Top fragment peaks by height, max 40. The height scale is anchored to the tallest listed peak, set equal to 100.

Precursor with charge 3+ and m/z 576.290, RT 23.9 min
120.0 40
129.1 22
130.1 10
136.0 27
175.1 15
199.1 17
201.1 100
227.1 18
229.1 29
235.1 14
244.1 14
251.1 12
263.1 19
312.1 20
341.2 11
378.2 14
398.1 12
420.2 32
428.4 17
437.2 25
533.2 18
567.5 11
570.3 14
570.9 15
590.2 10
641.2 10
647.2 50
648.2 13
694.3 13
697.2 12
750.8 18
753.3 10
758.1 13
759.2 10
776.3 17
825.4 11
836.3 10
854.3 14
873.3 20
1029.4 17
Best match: YPHLLETPENLMNR
Assignment confidence: 99%
Other contenders: nothing close
Explained intensity: 36%; Backbone bonds with an ion: 8 of 13; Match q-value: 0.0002; Observed mass: 1725.848 Da; Order not fixed by the main ion series: Y1-H3, L4-E6, M12-N13
Ion assignments:
- y(5), 647.2
- y(3), 420.2
- immonium Y, 136.0
- y(7)(2+), 437.2
- y(7), 873.3
- y(4), 533.2
- y(6), 776.3
- y(1), 175.1
- precursor-18(3+), 570.3
- b(7), 854.3
- y(5) M+1, 648.2
- b(3), 398.1
- b(7)-18, 836.3
- b(6), 753.3

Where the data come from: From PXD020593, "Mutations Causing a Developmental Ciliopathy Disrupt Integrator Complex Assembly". Species listed for the study: Drosophila melanogaster and Homo sapiens. Sample conditions: strain: S2. Proteolytic enzyme: trypsin. Which instrument? Orbitrap Fusion. Fragment m/z values are accurate only to about 0.5.